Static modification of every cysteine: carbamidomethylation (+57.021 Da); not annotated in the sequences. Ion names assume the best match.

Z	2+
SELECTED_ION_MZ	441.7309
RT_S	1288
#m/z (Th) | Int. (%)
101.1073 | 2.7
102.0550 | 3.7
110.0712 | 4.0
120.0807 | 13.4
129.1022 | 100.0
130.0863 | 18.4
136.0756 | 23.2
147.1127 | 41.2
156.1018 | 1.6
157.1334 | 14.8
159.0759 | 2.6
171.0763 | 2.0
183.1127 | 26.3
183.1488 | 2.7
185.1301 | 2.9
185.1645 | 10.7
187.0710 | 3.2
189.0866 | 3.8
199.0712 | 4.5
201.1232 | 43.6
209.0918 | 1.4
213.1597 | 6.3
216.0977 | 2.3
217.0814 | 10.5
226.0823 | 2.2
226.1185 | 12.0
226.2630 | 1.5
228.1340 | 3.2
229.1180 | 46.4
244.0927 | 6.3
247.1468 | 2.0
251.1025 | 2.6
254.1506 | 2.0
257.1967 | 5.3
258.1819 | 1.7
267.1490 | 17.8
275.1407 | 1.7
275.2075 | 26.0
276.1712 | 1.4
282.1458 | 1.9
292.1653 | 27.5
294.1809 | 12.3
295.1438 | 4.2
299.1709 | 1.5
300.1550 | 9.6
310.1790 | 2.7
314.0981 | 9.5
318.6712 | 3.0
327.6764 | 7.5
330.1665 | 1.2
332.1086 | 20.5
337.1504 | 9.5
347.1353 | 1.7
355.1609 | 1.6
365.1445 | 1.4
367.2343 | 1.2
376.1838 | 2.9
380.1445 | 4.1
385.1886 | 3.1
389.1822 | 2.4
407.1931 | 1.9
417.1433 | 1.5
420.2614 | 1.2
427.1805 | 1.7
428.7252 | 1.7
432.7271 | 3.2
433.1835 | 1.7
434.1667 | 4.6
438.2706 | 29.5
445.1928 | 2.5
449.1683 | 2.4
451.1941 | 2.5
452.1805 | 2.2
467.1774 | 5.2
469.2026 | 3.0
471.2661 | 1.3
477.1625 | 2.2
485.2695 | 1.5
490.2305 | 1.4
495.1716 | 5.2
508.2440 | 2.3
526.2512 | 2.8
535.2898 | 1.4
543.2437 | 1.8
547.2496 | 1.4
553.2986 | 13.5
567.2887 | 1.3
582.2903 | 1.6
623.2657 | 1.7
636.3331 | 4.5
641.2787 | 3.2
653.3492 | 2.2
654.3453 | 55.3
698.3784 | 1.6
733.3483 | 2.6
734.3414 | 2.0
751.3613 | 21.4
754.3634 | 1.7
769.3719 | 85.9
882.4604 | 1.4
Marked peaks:
147.11: y1
310.18: y2
438.27: y3
553.30: y4
201.12: b2
330.17: b3
445.19: b4
129.10: y1-H2O
130.09: y1-NH3
292.17: y2-H2O
420.26: y3-H2O
535.29: y4-H2O
183.11: b2-H2O
427.18: b4-H2O
432.73: prec-H2O 2+
882.46: prec
407.19: int(DKY)
101.11: imm K
102.06: imm E
136.08: imm Y
Top hit: TVEDKYK [95%]
Modifications: none; Molecular formula: C39H63N9O14; Error: -2.5 ppm; Matched intensity: 39%; Bonds covered: 5 of 6; Protein match: TNF receptor-associated factor 3 (TRAF3, Q13114); Species: Homo sapiens; Precursor neutral mass: 881.447 Da; Order taken from the database: T1-V2

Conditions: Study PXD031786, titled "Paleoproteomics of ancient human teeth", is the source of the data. Organism(s): Homo sapiens. Sample conditions: material: ancient tooth. enzyme=trypsin. Mass spectrometer: Orbitrap Exploris 480.